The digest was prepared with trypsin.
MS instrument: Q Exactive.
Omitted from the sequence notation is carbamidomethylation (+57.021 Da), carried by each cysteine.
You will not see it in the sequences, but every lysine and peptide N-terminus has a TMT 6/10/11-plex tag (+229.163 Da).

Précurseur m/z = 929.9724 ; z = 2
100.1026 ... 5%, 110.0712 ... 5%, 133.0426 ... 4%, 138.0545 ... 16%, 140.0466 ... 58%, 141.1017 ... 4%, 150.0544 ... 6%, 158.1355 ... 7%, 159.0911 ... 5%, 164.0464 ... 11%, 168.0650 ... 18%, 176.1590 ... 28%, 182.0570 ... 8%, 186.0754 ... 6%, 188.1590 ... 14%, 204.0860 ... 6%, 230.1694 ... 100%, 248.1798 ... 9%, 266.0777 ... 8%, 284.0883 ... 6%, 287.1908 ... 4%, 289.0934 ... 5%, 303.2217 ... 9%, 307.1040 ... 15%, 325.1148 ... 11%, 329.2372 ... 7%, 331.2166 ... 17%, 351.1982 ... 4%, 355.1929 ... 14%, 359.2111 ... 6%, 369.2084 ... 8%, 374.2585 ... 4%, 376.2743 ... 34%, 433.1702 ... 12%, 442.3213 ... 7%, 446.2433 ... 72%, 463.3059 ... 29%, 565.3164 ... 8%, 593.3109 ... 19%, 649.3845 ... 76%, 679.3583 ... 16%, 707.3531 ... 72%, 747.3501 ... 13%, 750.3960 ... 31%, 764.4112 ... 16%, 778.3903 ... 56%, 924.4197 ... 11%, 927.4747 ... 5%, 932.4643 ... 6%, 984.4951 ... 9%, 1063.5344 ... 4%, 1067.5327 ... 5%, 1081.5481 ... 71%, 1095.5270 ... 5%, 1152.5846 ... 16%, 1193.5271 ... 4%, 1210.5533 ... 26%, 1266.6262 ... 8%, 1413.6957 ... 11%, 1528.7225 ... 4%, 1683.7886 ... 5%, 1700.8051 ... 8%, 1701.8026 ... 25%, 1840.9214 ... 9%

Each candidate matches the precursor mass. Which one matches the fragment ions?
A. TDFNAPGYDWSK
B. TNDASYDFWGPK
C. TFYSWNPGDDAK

A = TDFNAPGYDWSK. The b and y ion matches total 19 for A, 3 for B and 3 for C.

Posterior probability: 99%
Assignments:
intact tag	230.1694
y3	649.3845
b2	446.2433
b4	707.3531
y7	1081.5481
b5	778.3903
y1	376.2743
a5	750.3960
y2	463.3059
b9	1210.5533
b3	593.3109
b1	331.2166
a4	679.3583
y8	1152.5846
y4	764.4112
int PGYD	433.1702
y10	1413.6957
a1	303.2217
y6	984.4951
a3	565.3164
y9	1266.6262
b7	932.4643
b8	1095.5270
immonium W	159.0911
y5	927.4747
a8	1067.5327
y11	1528.7225
b9-NH3	1193.5271
y7-H2O	1063.5344